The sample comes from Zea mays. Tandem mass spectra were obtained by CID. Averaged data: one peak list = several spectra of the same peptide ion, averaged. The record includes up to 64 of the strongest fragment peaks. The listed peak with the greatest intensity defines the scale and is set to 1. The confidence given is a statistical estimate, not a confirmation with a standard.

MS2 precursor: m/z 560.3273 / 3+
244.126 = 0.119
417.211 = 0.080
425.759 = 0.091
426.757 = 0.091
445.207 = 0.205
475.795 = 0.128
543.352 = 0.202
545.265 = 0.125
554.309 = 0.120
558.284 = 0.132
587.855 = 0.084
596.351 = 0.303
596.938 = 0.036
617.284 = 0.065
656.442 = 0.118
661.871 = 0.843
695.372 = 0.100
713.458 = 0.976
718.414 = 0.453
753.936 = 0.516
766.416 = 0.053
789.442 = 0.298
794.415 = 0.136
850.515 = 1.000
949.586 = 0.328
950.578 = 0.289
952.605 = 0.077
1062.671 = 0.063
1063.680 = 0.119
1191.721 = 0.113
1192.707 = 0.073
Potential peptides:
- TAAIMEIVHGLVGLVR, 99%
Modifications: none
Calculated mass: 1677.9600 Da
Bond coverage: 11 of 15
Residues the ladder does not order: V12-R16
Peak labels:
244.126 = 0.119 b3
417.211 = 0.080 unknown
425.759 = 0.091 y8^2
426.757 = 0.091 unknown
445.207 = 0.205 AIME internal
475.795 = 0.128 unknown
543.352 = 0.202 y5
545.265 = 0.125 unknown
554.309 = 0.120 precursor-H2O^3
558.284 = 0.132 unknown
587.855 = 0.084 y11-NH3^2
596.351 = 0.303 y11^2
596.938 = 0.036 unknown
617.284 = 0.065 b6
656.442 = 0.118 y6
661.871 = 0.843 y12^2
695.372 = 0.100 unknown
713.458 = 0.976 y7
718.414 = 0.453 y13^2
753.936 = 0.516 y14^2
766.416 = 0.053 unknown
789.442 = 0.298 y15^2
794.415 = 0.136 unknown
850.515 = 1.000 y8
949.586 = 0.328 y9
950.578 = 0.289 y9 isotope
952.605 = 0.077 unknown
1062.671 = 0.063 y10
1063.680 = 0.119 unknown
1191.721 = 0.113 y11
1192.707 = 0.073 y11 isotope